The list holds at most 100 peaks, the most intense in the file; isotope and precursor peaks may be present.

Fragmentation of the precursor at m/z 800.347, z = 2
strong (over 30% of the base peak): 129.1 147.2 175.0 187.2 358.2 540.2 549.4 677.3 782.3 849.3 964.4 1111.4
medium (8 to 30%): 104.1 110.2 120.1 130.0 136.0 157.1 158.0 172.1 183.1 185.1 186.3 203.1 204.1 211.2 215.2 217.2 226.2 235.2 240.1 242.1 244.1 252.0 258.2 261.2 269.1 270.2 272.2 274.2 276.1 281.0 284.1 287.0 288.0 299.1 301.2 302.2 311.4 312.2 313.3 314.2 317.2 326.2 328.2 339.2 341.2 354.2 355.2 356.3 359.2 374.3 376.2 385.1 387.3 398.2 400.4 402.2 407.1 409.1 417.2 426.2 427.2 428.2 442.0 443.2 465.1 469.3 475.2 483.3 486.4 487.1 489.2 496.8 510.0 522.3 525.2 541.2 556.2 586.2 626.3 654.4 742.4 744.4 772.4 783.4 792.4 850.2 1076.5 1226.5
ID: MANGDFDGDQFQVR, very strong
Modifications: none
Calculated monoisotopic mass: 1598.6784 Da
Bonds covered: 11 of 13
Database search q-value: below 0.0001
Protein: Putative DNA-directed RNA polymerase beta subunit 1 (SPN3US_0023, G5DEB6)
Residues: 453-466
Observed mass: 1598.679 Da
Stretches of unproven order: M1-A2, V13-R14
Ion assignments:
274.2,y2
402.2,y3
549.4,y4
677.3,y5
792.4,y6
849.3,y7
964.4,y8
1111.4,y9
1226.5,y10
203.1,b2
317.2,b3
374.3,b4
489.2,b5
157.1,y1-H2O
185.1,b2-H2O
299.1,b3-H2O
175.0,y1 or a2
120.1,immonium F
850.2,y7 isotope

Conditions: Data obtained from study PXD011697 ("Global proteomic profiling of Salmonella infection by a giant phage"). Sample source (organism): Salmonella phage SPN3US. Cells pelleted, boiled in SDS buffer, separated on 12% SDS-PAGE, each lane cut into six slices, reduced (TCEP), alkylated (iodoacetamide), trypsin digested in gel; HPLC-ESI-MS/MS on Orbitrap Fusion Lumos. Sample details: material: cells; medium: M9CA medium with glucose. The peptides come from proteins digested with trypsin. Data acquired on Orbitrap Fusion Lumos. Fragment masses are of low resolution, good to about 0.5 m/z.